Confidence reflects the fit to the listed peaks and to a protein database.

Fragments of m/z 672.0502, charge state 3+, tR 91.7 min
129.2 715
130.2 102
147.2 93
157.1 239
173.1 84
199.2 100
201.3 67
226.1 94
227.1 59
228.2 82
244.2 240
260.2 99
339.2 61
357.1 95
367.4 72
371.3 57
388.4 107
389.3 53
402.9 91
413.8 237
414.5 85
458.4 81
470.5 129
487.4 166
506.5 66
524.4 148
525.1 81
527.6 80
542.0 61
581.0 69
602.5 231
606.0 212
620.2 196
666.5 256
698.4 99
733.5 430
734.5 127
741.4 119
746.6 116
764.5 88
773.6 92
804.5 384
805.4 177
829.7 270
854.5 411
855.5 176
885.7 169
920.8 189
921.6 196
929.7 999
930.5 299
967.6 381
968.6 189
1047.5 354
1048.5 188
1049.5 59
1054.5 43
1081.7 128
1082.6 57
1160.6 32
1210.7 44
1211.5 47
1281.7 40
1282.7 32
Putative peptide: GVSILRDLINEAMDVKLK - confident, 99%
Chemical formula: C88H156N24O27S; Mass error: -0.2 ppm; Matched intensity: 71%; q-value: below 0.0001; From protein: Serine/threonine-protein kinase 4 (Stk4, Q9JI11); Species: Mus musculus; Measured neutral mass: 2013.129 Da; Order taken from the database: G1-V2, L5-D7
Marked peaks: {"y1": 147.2, "y2": 260.2, "y3": 388.4, "y4": 487.4, "y5": 602.5, "y6": 733.5, "y6++": 367.4, "y7": 804.5, "y7++": 402.9, "y9": 1047.5, "y9++": 524.4, "y10": 1160.6, "y10++": 581.0, "y14++": 829.7, "y16++": 929.7, "y16+++": 620.2, "b2": 157.1, "b3": 244.2, "b4": 357.1, "b7": 741.4, "b8": 854.5, "b9": 967.6, "b10": 1081.7, "b11": 1210.7, "b11++": 606.0, "b12": 1281.7, "b3-H2O": 226.1, "b4-H2O": 339.2, "a2 or y1-H2O": 129.2, "y6 isotope": 734.5, "y7 isotope": 805.4, "b8 isotope": 855.5, "b9 isotope": 968.6, "y9 isotope": 1048.5, "b10 isotope": 1082.6, "b12 isotope": 1282.7}

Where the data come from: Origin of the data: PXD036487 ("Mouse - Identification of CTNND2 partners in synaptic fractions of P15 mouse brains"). Source organism: Mus musculus. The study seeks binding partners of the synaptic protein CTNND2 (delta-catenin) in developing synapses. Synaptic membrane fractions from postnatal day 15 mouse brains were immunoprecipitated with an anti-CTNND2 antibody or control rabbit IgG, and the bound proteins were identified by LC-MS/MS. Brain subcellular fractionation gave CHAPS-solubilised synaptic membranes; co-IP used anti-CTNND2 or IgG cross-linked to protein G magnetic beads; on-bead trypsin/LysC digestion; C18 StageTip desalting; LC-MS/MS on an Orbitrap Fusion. The sample: strain: Swiss; material: brain synaptic membrane fraction; time: postnatal day 15. Proteins were proteolysed with trypsin. Which instrument and fragmentation? Orbitrap Fusion and HCD. Fragment tolerance: 0.5 m/z.